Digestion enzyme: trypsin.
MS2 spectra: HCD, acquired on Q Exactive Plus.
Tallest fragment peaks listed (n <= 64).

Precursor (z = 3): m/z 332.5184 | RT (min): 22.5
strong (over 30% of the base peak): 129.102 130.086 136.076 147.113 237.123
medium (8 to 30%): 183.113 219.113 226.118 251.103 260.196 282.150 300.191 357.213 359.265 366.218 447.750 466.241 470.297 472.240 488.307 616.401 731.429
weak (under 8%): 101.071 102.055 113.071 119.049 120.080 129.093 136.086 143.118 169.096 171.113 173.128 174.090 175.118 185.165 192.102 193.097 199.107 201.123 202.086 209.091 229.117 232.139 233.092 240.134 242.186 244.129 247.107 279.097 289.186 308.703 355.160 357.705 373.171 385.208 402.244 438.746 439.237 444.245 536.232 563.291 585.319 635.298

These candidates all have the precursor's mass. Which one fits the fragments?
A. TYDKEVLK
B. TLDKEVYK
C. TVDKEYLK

TYDKEVLK, candidate A. Count the b and y ions that match: 9 for A, 2 for B and 5 for C.

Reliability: 0.99
Identified fragments:
m/z 102.055: immonium E
m/z 129.102: y1-H2O
m/z 130.086: y1-NH3
m/z 136.076: immonium Y
m/z 147.113: y1
m/z 201.123: int(EV-CO)
m/z 229.117: int(EV)
m/z 237.123: a2
m/z 242.186: y2-H2O
m/z 244.129: int(DK)
m/z 247.107: b2-H2O
m/z 251.103: int(YD-CO)
m/z 260.196: y2
m/z 279.097: int(YD)
m/z 300.191: y5-NH3 2+
m/z 308.703: y5 2+
m/z 355.160: int(DKE-H2O)
m/z 357.213: y6-H2O 2+
m/z 357.705: y6-NH3 2+
m/z 359.265: y3
m/z 366.218: y6 2+
m/z 373.171: int(DKE)
m/z 438.746: y7-H2O 2+
m/z 439.237: y7-NH3 2+
m/z 447.750: y7 2+
m/z 470.297: y4-H2O
m/z 472.240: int(DKEV)
m/z 488.307: y4
m/z 536.232: int(YDKE)
m/z 616.401: y5
m/z 731.429: y6